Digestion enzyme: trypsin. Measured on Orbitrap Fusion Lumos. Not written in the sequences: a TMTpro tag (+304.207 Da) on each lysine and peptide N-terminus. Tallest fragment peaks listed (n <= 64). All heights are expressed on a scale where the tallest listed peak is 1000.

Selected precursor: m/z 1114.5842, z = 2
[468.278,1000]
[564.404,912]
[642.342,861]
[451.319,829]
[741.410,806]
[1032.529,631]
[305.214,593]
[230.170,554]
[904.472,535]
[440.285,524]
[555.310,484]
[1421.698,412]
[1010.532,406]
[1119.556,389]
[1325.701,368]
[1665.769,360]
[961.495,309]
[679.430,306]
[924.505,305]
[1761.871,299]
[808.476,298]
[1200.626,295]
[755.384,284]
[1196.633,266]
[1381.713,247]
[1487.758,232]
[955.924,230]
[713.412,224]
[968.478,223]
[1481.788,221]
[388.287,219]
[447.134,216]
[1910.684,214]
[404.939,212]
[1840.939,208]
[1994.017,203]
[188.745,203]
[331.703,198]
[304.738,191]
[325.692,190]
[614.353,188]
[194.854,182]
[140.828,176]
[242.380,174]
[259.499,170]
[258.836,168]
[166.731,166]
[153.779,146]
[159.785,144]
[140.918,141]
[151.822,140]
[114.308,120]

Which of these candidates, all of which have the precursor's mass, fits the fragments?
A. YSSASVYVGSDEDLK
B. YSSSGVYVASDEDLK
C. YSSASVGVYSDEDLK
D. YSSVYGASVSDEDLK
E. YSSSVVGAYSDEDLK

Selected: D, YSSVYGASVSDEDLK. b and y ions matched: 8 for A, 8 for B, 8 for C, 15 for D and 8 for E.

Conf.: 99%
Annotation: 305.214 whole tag, 440.285 a(1), 447.134 internal SDED, 451.319 y(1), 468.278 b(1), 555.310 b(2), 564.404 y(2), 614.353 a(3), 642.342 b(3), 679.430 y(3), 713.412 a(4), 741.410 b(4), 808.476 y(4), 904.472 b(5), 961.495 b(6), 1010.532 y(6), 1032.529 b(7), 1119.556 b(8), 1196.633 y(8), 1200.626 b(9)-H2O, 1487.758 y(11)